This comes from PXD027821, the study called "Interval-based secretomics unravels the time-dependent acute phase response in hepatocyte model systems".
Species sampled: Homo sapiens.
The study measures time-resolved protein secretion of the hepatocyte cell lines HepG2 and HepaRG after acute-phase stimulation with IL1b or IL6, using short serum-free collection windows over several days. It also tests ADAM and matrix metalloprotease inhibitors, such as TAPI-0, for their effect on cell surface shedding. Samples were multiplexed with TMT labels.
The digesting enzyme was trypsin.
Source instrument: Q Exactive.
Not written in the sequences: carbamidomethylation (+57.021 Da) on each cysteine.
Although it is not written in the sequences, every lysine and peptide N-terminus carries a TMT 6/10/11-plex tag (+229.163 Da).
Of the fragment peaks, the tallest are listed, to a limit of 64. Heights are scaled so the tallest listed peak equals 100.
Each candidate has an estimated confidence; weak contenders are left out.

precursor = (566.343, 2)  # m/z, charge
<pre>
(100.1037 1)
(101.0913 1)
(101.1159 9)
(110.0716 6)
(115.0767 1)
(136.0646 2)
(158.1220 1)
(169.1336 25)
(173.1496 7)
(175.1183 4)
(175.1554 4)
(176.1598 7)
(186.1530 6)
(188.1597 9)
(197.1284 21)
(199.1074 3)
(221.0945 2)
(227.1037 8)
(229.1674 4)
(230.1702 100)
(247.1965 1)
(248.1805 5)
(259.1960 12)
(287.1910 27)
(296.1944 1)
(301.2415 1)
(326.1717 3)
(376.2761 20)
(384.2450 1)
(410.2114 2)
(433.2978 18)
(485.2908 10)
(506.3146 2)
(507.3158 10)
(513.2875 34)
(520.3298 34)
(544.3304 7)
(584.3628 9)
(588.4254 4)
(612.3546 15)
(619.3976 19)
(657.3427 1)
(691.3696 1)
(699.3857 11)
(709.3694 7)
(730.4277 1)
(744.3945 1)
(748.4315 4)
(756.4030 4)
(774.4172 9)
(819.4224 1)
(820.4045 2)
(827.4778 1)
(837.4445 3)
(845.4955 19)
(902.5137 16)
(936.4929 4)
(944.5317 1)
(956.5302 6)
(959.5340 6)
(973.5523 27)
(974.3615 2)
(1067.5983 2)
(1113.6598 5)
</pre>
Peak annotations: 376.2761 (y1 +K), 433.2978 (y2 +G), 520.3298 (y3 +S), 619.3976 (y4 +V), 845.4955 (y6 +PE), 287.1910 (b1 +G), 384.2450 (b2 +P), 513.2875 (b3 +E), 612.3546 (b4 +V), 699.3857 (b5 +S), 756.4030 (b6 +G), 730.4277 (y5-H2O), 827.4778 (y6-H2O), 259.1960 (a1), 485.2908 (a3), 584.3628 (a4), 326.1717 (int(PEV)), 230.1702 (cleaved tag)
Sequence: GPEVSGK [confident, 99%]
Mods: only the fixed ones | Molecular formula: C44[13C]8H88N10[15N]2O15 | Share of listed intensity explained: 57% | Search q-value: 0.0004 | Organism: Homo sapiens | Residues whose order the peaks leave open: none